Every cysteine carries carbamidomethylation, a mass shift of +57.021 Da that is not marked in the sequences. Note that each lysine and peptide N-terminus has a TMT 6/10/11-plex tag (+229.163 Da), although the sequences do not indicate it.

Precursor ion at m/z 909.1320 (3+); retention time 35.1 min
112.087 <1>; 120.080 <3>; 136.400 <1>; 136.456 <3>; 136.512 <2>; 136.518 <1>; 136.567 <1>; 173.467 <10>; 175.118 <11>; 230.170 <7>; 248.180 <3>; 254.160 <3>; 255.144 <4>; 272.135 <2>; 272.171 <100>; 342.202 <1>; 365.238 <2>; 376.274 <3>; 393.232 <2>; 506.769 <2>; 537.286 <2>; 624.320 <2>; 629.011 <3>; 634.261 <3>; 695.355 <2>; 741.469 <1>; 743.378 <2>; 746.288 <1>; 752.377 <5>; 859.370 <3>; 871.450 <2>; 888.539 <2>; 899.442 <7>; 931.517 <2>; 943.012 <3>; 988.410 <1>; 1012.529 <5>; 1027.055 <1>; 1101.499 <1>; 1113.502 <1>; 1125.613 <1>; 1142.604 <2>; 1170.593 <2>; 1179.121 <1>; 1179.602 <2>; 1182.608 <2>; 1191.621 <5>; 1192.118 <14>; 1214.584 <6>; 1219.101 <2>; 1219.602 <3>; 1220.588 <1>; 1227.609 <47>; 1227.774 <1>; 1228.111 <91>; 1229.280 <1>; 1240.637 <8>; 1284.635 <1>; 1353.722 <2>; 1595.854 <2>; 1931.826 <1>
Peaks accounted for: 175.118 [y1 +R], 272.171 [y2 +P], 743.378 [y12(2+)], 393.232 [b1 +Y], 537.286 [b3 +GS], 624.320 [b4 +S], 695.355 [b5 +A], 752.377 [b6 +G], 899.442 [b7 +F], 1012.529 [b8 +I], 1125.613 [b9 +L], 1240.637 [b10 +D], 1353.722 [b11 +L], 1595.854 [b13 +LE], 1227.609 [b20(2+)], 254.160 [y2-18], 255.144 [y2-17], 1113.502 [y9-17], 1219.101 [b20-17(2+)], 365.238 [a1], 871.450 [a7], 272.135 [internal-RD], 342.202 [internal-ILD], 112.087 [Imm-R-17], 120.080 [Imm-F], 230.170 [whole tag], 1219.602 [b20-17(2+)+i], 1228.111 [b20(2+)+i]
Best candidate: YGSSAGFILDLLELCANERDPR
Conf.: 99%
Next best: none
Calculated mass: 2724.3744 Da | Precursor mass error: -0.1 ppm | Matched intensity: 78% | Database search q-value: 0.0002 | From protein: MMS19 nucleotide excision repair protein (CTHT_0009200, G0S092) | Protein positions: 232-253 | Neutral mass: 2724.374 Da | Stretches of unproven order: G2-S3, L12-E13, L14-D20

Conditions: The analysed material came from Thermochaetoides thermophila. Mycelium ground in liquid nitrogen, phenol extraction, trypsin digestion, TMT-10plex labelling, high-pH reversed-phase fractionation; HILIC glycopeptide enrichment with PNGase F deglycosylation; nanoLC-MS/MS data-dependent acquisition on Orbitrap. The sample: strain: CGMCC 3.17990; material: mycelium; medium: CCM medium; time: 3 days growth; temperature: 30, 50 and 55 °C mixed in one TMT set; fraction: 10. Protease used: trypsin. Spectra were recorded on Q Exactive Plus using HCD fragmentation.